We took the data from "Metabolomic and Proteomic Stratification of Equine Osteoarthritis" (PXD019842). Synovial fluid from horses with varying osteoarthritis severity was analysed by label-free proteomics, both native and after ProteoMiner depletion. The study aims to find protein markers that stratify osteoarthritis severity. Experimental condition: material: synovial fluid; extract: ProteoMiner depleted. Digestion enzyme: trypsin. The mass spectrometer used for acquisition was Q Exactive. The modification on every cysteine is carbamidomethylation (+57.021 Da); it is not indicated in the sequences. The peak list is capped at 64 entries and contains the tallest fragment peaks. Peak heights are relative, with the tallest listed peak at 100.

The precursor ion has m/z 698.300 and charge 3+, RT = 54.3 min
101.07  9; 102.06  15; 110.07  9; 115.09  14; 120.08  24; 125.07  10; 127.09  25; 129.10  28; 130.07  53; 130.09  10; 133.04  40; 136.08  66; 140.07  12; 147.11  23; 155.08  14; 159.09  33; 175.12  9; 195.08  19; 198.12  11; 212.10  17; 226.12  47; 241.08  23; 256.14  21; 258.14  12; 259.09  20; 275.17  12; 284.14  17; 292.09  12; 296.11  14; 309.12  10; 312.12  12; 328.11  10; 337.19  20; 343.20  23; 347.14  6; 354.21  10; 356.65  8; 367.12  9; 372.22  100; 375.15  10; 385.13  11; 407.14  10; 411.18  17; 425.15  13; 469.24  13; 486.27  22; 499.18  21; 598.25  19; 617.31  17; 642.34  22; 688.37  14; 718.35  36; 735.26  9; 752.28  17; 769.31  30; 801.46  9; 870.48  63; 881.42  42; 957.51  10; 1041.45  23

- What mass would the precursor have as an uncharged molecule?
  Computed: 2091.878 Da. Method: (m/z − 1.00728) × 3.

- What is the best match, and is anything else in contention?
  #1 NPDGDVNGPWCYTMNPQK | 99%

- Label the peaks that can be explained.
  {"372.22": "y3+", "136.08": "immonium Y", "226.12": "int. PQ", "881.42": "y7+", "133.04": "immonium C(cam)", "718.35": "y6+", "159.09": "immonium W", "769.31": "b8+", "129.10": "y1-H2O+", "127.09": "int. GP-CO", "1041.45": "y8+", "147.11": "y1+", "486.27": "y4+", "256.14": "int. PW-CO", "499.18": "b5+", "195.08": "b2-NH3+", "598.25": "b6+", "212.10": "b2+", "752.28": "b8-NH3+", "284.14": "int. PW", "617.31": "y5+", "155.08": "int. GP", "469.24": "y4-NH3+", "425.15": "int. CYT", "258.14": "y2-NH3+", "275.17": "y2+", "198.12": "int. PQ-CO", "385.13": "int. PDGD", "354.21": "y3-H2O+", "130.09": "y1-NH3+", "407.14": "int. CYT-H2O", "309.12": "b3-H2O+", "367.12": "b4-NH3+", "101.07": "immonium Q", "347.14": "int. TMN"}

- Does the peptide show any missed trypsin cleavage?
  Count: 0.